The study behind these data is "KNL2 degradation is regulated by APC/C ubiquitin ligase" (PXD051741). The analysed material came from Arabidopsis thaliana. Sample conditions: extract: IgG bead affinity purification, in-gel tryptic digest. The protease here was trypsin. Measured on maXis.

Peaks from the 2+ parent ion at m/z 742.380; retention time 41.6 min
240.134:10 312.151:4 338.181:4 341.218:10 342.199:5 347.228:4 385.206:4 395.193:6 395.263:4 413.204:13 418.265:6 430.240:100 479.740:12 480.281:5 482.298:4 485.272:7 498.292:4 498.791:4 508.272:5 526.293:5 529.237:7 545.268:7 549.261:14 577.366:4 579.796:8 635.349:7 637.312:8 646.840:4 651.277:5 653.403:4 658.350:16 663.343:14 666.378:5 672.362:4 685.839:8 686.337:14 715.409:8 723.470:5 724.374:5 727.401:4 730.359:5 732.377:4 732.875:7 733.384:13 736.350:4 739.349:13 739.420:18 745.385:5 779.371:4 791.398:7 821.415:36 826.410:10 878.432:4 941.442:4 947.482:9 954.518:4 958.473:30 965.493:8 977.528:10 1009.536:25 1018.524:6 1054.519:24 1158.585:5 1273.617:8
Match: LPDSLHYIDPTGR
Estimated confidence: confident, 99%
Formula: C66H102N18O21; Calculated monoisotopic mass: 1482.7467 Da; Matched intensity: 53%; Bond coverage: 9 of 12; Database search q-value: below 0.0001; Observed mass: 1482.745 Da; Order not shown by the fragments: P10-R13
Labelled peaks: 338.18 internal SLH, 385.21 a4, 395.19 b4-H2O, 413.20 b4, 430.24 y4, 479.74 y8++, 508.27 b5-H2O, 529.24 internal HYID, 545.27 y5, 579.80 y10++, 635.35 a6, 637.31 y11++, 658.35 y6, 663.34 b6, 685.84 y12++, 821.42 y7, 826.41 b7, 941.44 y8-NH3, 958.47 y8, 1054.52 b9, 1158.59 y10, 1273.62 y11